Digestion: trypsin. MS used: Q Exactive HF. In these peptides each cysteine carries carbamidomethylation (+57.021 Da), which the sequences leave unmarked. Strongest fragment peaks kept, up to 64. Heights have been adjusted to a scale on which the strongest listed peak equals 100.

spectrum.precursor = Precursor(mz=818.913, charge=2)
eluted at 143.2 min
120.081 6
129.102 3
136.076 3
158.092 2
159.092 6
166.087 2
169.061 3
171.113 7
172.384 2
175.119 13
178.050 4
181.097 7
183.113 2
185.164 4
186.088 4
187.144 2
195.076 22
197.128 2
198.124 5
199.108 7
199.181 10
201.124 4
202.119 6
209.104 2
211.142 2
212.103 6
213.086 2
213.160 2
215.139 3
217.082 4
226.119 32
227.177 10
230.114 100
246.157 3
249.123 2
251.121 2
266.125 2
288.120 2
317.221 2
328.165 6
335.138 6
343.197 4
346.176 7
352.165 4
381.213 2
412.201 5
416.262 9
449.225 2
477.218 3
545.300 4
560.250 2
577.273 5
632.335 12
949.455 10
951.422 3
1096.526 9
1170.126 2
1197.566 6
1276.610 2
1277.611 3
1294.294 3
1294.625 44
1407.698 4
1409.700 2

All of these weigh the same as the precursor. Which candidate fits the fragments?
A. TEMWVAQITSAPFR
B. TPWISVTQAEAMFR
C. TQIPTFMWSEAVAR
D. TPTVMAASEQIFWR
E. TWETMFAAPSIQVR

TQIPTFMWSEAVAR, labeled C. The b and y ion matches total 2 for A, 2 for B, 12 for C, 3 for D and 1 for E.

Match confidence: very strong
Peak labels:
  230.114 b2
  1294.625 y11
  175.119 y1
  632.335 y6
  949.455 y8
  1096.526 y9
  416.262 y4
  171.113 int AV
  199.108 int PT
  181.097 int PT-H2O
  346.176 int PTF
  159.092 immonium W
  212.103 b2-H2O
  1197.566 y10
  120.081 immonium F
  328.165 int PTF-H2O
  202.119 a2
  343.197 b3
  1407.698 y12
  217.082 int SE
  545.300 y5
  246.157 y2
  477.218 int PTFM
  1277.611 y11-H2O M+1
  249.123 int TF
  158.092 y1-NH3
  1276.610 y11-H2O
  211.142 int IP
  213.086 b2-NH3
  288.120 int SEA